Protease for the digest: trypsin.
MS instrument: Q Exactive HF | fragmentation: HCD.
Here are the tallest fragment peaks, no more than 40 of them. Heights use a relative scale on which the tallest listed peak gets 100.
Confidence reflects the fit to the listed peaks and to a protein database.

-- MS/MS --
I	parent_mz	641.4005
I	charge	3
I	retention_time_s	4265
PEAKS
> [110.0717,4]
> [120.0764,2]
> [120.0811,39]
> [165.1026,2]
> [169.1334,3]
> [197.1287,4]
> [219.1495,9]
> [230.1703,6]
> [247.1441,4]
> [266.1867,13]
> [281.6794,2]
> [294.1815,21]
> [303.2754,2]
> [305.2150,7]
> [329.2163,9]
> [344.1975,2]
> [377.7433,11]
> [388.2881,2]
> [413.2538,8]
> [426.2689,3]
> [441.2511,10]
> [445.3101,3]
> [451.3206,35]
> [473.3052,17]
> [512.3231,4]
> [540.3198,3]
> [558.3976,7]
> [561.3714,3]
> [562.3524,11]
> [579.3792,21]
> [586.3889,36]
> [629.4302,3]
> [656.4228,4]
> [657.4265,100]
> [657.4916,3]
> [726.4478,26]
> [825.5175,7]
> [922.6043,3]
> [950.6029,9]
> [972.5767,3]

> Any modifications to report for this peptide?
Yes. The peptide carries the following: a TMTpro tag on the N-terminus and a TMTpro tag on K12.

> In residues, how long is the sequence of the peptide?
Number of residues: 12.

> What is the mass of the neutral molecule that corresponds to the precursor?
Multiplying (m/z − 1.00728) by 3 gives a neutral mass of 1921.180 Da.

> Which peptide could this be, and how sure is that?
[TMTpro]-PAIAPPVFVFQK[TMTpro], 99%

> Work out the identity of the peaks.
451.3206 y1; 579.3792 y2; 726.4478 y3; 825.5175 y4; 972.5767 y5; 473.3052 b2; 586.3889 b3; 657.4265 b4; 950.6029 b7; 561.3714 y2-18; 562.3524 y2-17; 281.6794 y2-17(2+); 445.3101 a2; 558.3976 a3; 629.4302 a4; 922.6043 a7; 169.1334 int(PV-28); 197.1287 int(PV); 219.1495 int(VF-28); 247.1441 int(VF); 294.1815 int(PPV); 344.1975 int(PVF); 441.2511 int(PPVF); 540.3198 int(PPVFV); 120.0811 immonium F; 305.2150 intact tag

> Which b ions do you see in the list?
b2, b3, b4 and b7.

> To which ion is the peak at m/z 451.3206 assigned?
The annotation at m/z 451.3206 is y1, which stands for the last residue (K), charge 1+.